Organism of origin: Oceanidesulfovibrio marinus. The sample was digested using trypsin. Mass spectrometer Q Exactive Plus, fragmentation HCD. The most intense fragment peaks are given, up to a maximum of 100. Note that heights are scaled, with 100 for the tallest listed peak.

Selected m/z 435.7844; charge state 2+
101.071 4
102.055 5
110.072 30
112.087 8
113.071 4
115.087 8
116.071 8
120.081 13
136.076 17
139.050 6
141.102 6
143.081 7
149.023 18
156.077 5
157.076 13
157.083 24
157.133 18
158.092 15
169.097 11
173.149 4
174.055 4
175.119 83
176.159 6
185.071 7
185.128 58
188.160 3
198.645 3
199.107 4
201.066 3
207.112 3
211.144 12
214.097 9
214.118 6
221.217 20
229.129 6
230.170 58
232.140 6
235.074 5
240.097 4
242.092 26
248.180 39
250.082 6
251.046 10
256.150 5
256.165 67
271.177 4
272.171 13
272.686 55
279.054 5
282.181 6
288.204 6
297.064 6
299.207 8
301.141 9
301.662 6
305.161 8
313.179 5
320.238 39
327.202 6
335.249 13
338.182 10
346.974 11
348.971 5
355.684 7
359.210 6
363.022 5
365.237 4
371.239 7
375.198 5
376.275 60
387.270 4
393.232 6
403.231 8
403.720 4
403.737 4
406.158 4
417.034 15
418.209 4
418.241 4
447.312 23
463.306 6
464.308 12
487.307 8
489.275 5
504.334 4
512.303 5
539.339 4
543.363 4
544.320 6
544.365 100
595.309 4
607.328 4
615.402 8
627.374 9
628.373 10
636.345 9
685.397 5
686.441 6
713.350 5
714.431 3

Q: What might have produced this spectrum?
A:
#1 LAAAPAK(tmt) 0.95

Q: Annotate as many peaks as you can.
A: 376.28 [y1], 447.31 [y2], 544.37 [y3], 615.40 [y4], 686.44 [y5], 185.13 [b2], 256.17 [b3], 327.20 [b4], 157.13 [a2], 299.21 [a4], 214.12 [AAA internal], 230.17 [whole tag]